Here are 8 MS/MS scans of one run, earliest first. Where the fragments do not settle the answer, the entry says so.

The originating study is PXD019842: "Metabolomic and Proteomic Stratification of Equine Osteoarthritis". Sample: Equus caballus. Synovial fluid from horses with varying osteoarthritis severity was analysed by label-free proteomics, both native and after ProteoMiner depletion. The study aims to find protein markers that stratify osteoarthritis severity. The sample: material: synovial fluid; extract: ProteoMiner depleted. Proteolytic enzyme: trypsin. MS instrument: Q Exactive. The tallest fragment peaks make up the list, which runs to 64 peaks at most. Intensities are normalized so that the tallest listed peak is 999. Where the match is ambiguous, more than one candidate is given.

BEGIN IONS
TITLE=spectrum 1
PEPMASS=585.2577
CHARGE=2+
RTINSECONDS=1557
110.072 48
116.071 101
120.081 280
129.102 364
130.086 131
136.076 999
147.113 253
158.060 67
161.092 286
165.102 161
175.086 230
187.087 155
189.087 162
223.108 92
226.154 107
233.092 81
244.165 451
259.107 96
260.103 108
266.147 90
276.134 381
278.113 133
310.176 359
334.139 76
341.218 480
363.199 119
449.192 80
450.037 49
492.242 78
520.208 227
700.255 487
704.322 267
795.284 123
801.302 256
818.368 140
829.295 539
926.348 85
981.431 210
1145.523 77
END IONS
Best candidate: TSYNPDEPPK + a sodium ion in place of a proton (+21.982 Da) (site open) (90%)
Protein match: Fibrinogen gamma chain (FGG, F6W2Y1); Measured neutral mass: 1168.501 Da
Assignments: y1-H2O (129.102); y1-NH3 (130.086); imm Y (136.076); y1 (147.113); a2 (161.092); b2 (189.087); y2-H2O (226.154); y2 (244.165); int YN (278.113); b3-H2O (334.139); y3 (341.218); y4 (492.242); y6 (704.322); a7 (801.302); y7 (818.368); b7 (829.295); b8 (926.348); y8 (981.431)

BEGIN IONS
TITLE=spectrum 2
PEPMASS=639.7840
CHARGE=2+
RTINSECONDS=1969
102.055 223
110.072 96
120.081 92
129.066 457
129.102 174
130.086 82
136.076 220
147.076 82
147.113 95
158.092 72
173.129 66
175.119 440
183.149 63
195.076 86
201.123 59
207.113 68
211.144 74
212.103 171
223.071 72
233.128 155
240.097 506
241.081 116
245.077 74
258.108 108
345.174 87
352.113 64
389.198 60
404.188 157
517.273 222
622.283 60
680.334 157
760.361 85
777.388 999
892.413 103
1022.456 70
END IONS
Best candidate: EQEDPYLNDR (99%)
Calculated monoisotopic mass: 1277.5524 Da; Precursor mass error: +0.8 ppm; Protein match: Fibulin-1 (FBLN1, A0A3Q2GXX5); Measured neutral mass: 1277.553 Da; Cleavage: one end was not made by the enzyme; Residues whose order the peaks leave open: E1-Q2, N8-D9
Assignments: a1 (102.055); imm Y (136.076); y1-NH3 (158.092); y1 (175.119); b2-H2O (240.097); b2-NH3 (241.081); int ED (245.077); b2 (258.108); y6++ (389.198); y3 (404.188); y4 (517.273); y5 (680.334); y6-NH3 (760.361); y6 (777.388); y7 (892.413)

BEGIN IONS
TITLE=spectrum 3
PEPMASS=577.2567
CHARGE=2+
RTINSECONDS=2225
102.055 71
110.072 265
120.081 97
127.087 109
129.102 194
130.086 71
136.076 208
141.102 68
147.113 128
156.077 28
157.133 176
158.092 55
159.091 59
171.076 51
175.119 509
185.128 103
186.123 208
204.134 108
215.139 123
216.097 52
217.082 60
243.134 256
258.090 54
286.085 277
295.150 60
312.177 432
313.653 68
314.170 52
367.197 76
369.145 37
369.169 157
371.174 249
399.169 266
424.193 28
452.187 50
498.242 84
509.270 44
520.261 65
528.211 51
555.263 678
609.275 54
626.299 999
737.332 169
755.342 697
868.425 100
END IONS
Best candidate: C(+39.99)AALEAGGEHR (70%) or another sequence or form (30%)
Measured neutral mass: 1152.499 Da
Assignments: imm E (102.055); imm H (110.072); int AL-CO (157.133); y1-NH3 (158.092); y1 (175.119); int AL (185.128); int LE-CO (215.139); int LE (243.134); a3 (258.090); b3 (286.085); y2-NH3 (295.150); y2 (312.177); y6++ (313.653); int ALE (314.170); y7-H2O++ (369.169); a4 (371.174); b4 (399.169); y3-NH3 (424.193); y4 (498.242); b5 (528.211); y5 (555.263); y6-NH3 (609.275); y6 (626.299); y7-H2O (737.332); y7 (755.342); y8 (868.425)

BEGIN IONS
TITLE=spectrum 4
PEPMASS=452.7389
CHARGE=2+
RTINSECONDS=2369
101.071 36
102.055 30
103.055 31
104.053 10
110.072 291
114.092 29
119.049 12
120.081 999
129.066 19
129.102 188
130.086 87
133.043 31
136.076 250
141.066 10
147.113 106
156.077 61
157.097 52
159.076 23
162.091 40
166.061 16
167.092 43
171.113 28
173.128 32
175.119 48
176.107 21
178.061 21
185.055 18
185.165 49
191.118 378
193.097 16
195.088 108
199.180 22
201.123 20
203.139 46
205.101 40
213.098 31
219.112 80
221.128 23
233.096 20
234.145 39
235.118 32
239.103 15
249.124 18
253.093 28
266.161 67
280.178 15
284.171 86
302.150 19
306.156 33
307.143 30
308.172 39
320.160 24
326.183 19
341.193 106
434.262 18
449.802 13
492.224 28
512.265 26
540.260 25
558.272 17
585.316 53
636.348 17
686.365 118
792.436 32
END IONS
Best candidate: AFTMIGHK (98%)
Calculated monoisotopic mass: 903.4637 Da; Precursor mass error: -0.5 ppm; Protein match: Complement factor H (CFH, F7E3H8); Measured neutral mass: 903.463 Da; Cleavage: one end was not made by the enzyme; Residues whose order the peaks leave open: A1-F2, M4-I5
Assignments: imm M (104.053); imm H (110.072); imm F (120.081); y1-H2O (129.102); y1-NH3 (130.086); y1 (147.113); int GH-CO (167.092); int IG (171.113); a2 (191.118); int GH (195.088); int TM-CO (205.101); b2 (219.112); int FT-CO (221.128); int TM (233.096); int FT (249.124); y2-H2O (266.161); y2 (284.171); b3-H2O (302.150); int IGH (308.172); b3 (320.160); y3 (341.193); y5 (585.316); y6 (686.365)

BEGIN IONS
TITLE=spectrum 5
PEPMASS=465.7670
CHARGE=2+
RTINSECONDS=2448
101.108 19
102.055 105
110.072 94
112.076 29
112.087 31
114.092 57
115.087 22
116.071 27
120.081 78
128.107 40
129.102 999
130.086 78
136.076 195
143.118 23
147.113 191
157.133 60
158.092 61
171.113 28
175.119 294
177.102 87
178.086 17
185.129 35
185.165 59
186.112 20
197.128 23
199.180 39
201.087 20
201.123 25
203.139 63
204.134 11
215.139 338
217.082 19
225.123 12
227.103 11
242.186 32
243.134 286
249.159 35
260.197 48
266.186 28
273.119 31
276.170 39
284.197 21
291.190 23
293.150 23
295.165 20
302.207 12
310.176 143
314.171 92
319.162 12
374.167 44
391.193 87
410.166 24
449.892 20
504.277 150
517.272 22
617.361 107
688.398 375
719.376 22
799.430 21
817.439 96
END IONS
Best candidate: LEALITDR (50%) or LEALESLR (45%)
Another sequence also explains some of the peaks.
Measured neutral mass: 929.519 Da
Assignments (best match): imm E (102.055); imm R-NH3 (112.087); y1-NH3 (158.092); y1 (175.119); a2 (215.139); b2-H2O (225.123); b2 (243.134); y2-NH3 (273.119); b3 (314.171); y3-NH3 (374.167); y3 (391.193); y4 (504.277); y5 (617.361); y6 (688.398); y7-H2O (799.430); y7 (817.439)

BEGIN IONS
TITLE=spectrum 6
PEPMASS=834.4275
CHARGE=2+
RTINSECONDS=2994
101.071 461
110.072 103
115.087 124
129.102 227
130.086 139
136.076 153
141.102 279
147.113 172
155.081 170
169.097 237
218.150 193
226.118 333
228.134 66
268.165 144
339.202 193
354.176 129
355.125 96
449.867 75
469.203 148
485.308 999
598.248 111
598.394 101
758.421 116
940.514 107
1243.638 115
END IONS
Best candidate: APQQDEIQC(+57.02)LPGLAK (99%)
Calculated monoisotopic mass: 1666.8349 Da; Precursor mass error: +3.4 ppm; Protein match: Carboxypeptidase (CTSA, F6QJ78); Measured neutral mass: 1666.840 Da; Cleavage: one end was not made by the enzyme; Residues whose order the peaks leave open: A1-P2, D5-Q8, P11-L13
Assignments: imm Q (101.071); y1-H2O (129.102); y1-NH3 (130.086); a2 (141.102); y1 (147.113); int PG (155.081); b2 (169.097); y2 (218.150); int PQ (226.118); int LPG (268.165); int PGLA (339.202); int PQQ (354.176); int PQQD (469.203); y5 (485.308); int PQQDE (598.248); y6 (598.394); y7 (758.421); y11 (1243.638)

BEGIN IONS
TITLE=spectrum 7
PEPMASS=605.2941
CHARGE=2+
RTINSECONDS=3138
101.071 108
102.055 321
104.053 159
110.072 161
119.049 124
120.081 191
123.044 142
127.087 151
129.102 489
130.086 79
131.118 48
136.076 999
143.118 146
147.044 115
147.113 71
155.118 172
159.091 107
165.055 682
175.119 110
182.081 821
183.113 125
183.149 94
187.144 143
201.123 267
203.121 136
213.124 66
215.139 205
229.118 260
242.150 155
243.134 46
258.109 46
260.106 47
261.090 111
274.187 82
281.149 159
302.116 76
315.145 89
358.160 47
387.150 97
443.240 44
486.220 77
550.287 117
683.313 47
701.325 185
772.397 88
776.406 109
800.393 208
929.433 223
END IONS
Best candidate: KWQEEVEVY (99%)
Calculated monoisotopic mass: 1208.5714 Da; Precursor mass error: +1.9 ppm; Protein match: Apolipoprotein A-I (APOA1, A0A9L0RR06); Measured neutral mass: 1208.574 Da; Cleavage: one end was not made by the enzyme; Residues whose order the peaks leave open: K1-Q3
Assignments: imm Q (101.071); imm E (102.055); imm Y (136.076); imm W (159.091); y1 (182.081); y2 (281.149); int EEV (358.160); int QEE (387.150); b3 (443.240); int QEEV (486.220); b5-H2O (683.313); b5 (701.325); a6 (772.397); b6 (800.393); b7 (929.433)

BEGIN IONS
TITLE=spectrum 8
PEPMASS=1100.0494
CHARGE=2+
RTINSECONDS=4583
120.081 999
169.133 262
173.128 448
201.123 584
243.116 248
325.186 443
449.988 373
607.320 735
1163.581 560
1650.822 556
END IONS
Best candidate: SLFSNPVQYWEIQPSTFR (60%) or another sequence or form (40%)
Measured neutral mass: 2198.084 Da
Assignments: imm F (120.081); a2 (173.128); b2 (201.123); int PVQ (325.186); y5 (607.320); y9 (1163.581); y13 (1650.822)